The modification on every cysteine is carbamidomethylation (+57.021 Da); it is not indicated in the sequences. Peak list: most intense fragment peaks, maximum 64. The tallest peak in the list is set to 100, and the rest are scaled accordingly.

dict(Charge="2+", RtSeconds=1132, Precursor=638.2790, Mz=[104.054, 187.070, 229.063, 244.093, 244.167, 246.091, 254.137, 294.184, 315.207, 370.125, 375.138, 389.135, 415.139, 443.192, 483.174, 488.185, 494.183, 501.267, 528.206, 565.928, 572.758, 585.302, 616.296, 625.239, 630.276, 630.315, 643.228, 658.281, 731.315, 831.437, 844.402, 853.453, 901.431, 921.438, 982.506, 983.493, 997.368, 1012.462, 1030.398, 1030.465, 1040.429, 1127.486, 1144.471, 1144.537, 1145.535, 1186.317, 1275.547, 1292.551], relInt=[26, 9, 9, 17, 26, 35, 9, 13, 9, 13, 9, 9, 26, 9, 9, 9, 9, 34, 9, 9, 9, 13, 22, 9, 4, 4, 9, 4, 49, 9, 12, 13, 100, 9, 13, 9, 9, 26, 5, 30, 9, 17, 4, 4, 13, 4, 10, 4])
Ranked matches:
* MNEGLDDGEAPK [confident, 99%]
Formula: C51H82N14O22S
Monoisotopic mass: 1274.5449 Da
Precursor error: -1.1 ppm
Explained intensity: 65%
Bonds covered: 9 of 11
Protein: ABC transporter F family member 3 (LOC101512222, A0A1S2YCD5)
Position in protein: 98-109
Organism: Cicer arietinum
Measured neutral mass: 1274.543 Da
Ion assignments: 104.054 = imm(M), 187.070 = internal-EG, 229.063 = b2-17, 244.093 = internal-NE, 244.167 = y2, 246.091 = b2, 315.207 = y3, 375.138 = b3, 501.267 = y5, 528.206 = b5-17, 572.758 = y11^2+, 616.296 = y6, 643.228 = b6-17, 731.315 = y7, 844.402 = y8, 901.431 = y9, 1012.462 = y10-18, 1030.465 = y10, 1127.486 = y11-17, 1275.547 = parent

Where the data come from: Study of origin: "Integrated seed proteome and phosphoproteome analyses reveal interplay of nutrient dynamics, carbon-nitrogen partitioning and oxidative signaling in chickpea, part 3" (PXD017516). The sample derives from Cicer arietinum. Peptides were produced with trypsin as the protease. The measurements were made on TripleTOF 6600.